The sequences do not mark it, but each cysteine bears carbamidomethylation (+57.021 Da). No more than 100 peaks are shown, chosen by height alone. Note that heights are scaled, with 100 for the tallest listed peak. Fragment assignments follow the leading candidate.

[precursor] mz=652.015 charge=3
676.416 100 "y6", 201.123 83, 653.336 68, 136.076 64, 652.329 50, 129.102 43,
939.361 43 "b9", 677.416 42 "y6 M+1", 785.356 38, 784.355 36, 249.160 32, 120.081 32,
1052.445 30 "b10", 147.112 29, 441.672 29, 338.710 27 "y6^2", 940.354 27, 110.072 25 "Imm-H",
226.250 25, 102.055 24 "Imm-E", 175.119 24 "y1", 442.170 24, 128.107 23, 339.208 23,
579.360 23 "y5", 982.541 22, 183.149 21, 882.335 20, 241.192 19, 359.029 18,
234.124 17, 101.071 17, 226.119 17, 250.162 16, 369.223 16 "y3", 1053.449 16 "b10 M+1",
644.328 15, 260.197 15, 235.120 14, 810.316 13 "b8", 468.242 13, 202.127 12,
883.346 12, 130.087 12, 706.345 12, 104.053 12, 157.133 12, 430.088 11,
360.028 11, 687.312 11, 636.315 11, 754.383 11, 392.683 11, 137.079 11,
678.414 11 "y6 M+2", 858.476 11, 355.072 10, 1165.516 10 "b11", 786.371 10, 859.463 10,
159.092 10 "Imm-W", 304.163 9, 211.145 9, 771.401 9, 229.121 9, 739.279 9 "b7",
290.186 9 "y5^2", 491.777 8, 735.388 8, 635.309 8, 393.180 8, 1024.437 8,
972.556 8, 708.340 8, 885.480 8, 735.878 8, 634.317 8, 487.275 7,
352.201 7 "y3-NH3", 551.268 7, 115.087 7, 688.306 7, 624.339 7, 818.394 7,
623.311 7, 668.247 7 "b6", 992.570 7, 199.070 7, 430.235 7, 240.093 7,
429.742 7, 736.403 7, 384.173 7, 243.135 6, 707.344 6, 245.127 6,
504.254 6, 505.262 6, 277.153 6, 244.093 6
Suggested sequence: GHGDWDAAELLLPPLPPR (90%)
Modifications: none
Chemical formula: C90H136N24O25
Share of listed intensity explained: 26%
Cleavages seen: 10 of 17
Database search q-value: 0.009
Precursor neutral mass: 1953.023 Da
Order not fixed by the main ion series: G1-D6, P14-L15

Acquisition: Digestion was done with trypsin. Data were collected on Orbitrap Exploris 480.